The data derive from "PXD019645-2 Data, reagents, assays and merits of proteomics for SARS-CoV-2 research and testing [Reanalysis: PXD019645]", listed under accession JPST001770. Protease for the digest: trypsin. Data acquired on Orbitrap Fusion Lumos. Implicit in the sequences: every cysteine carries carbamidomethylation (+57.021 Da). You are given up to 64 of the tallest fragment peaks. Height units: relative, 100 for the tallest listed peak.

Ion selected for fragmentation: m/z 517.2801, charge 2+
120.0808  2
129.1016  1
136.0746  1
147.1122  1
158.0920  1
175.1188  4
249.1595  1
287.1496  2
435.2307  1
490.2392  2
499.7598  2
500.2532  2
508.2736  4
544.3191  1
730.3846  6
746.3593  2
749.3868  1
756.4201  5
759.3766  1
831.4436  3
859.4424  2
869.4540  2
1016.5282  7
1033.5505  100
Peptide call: FRGEQQLR
Conf.: 0.98
Mods: none; Chemical formula: C44H72N16O13; Precursor mass error: -0.8 ppm; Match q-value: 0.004; Stretches of unproven order: F1-R2, G3-E4
Explained peaks:
175.1188  y1
544.3191  y4
730.3846  y6
490.2392  b4
746.3593  b6
859.4424  b7
158.0920  y1-NH3
869.4540  y7-NH3
435.2307  y7-NH3++
287.1496  b2-NH3
831.4436  a7
508.2736  parent-H2O++
1033.5505  parent
120.0808  F immonium